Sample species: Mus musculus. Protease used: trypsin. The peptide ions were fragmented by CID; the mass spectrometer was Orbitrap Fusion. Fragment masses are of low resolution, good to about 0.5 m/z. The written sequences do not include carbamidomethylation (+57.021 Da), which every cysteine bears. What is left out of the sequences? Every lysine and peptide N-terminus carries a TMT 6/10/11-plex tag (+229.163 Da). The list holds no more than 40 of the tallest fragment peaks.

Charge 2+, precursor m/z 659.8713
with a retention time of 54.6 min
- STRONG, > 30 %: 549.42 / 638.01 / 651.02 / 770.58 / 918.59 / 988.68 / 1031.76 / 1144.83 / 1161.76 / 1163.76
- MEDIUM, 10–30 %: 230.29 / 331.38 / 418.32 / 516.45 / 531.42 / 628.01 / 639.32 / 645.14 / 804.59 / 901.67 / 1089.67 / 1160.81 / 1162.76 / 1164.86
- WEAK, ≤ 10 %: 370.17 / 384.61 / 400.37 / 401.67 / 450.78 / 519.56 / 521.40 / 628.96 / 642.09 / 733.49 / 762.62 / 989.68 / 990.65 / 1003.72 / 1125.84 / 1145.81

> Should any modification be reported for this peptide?
Nope.

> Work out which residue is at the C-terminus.
Residue: arginine (R).

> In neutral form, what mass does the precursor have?
1317.728 Da, which is the difference m/z − 1.00728 multiplied by 2.

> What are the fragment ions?
* 770.58 = y7
* 901.67 = y8
* 988.68 = y9
* 331.38 = b1
* 418.32 = b2
* 549.42 = b3
* 733.49 = b5
* 804.59 = b6
* 918.59 = b7
* 1031.76 = b8
* 1144.83 = b9
* 400.37 = b2-18
* 531.42 = b3-18
* 521.40 = a3
* 1003.72 = a8
* 651.02 = p-18^2
* 989.68 = y9 isotope
* 1145.81 = b9 isotope

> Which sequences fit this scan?
* TSMPSANIIR: high, 99%

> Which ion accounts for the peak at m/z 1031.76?
m/z 1031.76 is assigned as b8, that is, the first 8 residues (TSMPSANI), charge 1+.

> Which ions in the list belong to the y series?
y7, y8 and y9.

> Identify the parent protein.
Bone morphogenetic protein 10 (Bmp10, Q9R229), residues 97 to 106.

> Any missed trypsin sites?
No, none.